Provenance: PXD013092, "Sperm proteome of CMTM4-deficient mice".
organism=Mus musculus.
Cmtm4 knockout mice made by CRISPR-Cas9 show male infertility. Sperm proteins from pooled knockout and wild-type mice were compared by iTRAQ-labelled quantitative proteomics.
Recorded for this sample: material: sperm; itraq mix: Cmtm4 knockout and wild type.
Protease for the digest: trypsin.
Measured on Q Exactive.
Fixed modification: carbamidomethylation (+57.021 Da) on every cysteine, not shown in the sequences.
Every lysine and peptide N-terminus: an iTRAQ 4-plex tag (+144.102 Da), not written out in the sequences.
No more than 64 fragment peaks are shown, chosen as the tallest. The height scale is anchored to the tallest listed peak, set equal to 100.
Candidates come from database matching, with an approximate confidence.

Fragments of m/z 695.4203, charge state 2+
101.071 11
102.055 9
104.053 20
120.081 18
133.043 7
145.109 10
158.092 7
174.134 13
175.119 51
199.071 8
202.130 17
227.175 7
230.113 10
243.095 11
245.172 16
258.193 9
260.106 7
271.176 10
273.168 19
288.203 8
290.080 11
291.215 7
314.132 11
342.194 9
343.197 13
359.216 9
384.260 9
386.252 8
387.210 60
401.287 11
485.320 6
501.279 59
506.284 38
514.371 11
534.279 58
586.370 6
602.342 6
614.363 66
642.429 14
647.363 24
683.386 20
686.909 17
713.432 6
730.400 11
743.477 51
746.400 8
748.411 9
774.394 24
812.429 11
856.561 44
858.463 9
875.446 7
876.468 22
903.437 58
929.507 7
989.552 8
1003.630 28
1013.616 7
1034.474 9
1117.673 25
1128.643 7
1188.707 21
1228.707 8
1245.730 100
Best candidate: GANFITQILLR
P(correct): 99%
Not ruled out: none close
Modifications: only the fixed ones
Calculated mass: 1388.8262 Da
Precursor error: -0.1 ppm
Matched intensity: 56%
From protein: Dolichol-phosphate mannosyltransferase subunit 1 (Dpm1, O70152)
Taxon: Mus musculus
Neutral mass: 1388.826 Da
Order not shown by the fragments: none
Assignments: y1 = 175.12, y2 = 288.20, y3 = 401.29, y4 = 514.37, y5 = 642.43, y6 = 743.48, y7 = 856.56, y8 = 1003.63, y9 = 1117.67, y10 = 1188.71, b1 = 202.13, b2 = 273.17, b3 = 387.21, b4 = 534.28, b5 = 647.36, b6 = 748.41, b7 = 876.47, b8 = 989.55, y1-NH3 = 158.09, y2-NH3 = 271.18, y3-NH3 = 384.26, b6-H2O = 730.40, b7-H2O = 858.46, a1 = 174.13, a2 = 245.17, a3 = 359.22, a4 = 506.28, precursor-NH3++ = 686.91, internal IL = 227.18, internal TQ = 230.11, internal ITQ = 343.20, Imm-Q = 101.07, Imm-F = 120.08, cleaved tag = 145.11